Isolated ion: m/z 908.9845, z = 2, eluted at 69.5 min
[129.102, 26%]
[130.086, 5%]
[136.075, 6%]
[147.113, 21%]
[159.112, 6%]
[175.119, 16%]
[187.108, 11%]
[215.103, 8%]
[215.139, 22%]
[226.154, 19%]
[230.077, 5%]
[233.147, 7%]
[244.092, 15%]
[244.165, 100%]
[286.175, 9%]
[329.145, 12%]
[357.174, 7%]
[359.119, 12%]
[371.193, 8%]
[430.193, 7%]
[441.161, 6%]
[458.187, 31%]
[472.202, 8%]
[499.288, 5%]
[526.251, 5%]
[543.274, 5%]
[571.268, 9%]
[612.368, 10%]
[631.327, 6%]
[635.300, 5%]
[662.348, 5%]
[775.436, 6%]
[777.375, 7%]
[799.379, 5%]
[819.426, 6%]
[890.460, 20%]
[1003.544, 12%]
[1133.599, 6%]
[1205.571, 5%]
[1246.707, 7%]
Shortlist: unassigned

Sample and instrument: Biological source: Homo sapiens. Proteomic study of a single rheumatoid arthritis patient with inadequate response to DMARDs, sampled before and after 4 months of IL6 receptor inhibition with tocilizumab. Five leukocyte populations (CD14, CD4, CD8, CD19, CD56) were isolated by positive enrichment and profiled, with three replicate runs per population and time point. Sample details: clinical group: rheumatoid arthritis; material: CD4+ T cells; treatment: tocilizumab; time: 4 months; method: LC-MS/MS Q Exactive. Digestion was done with trypsin. The peptide ions were fragmented by HCD.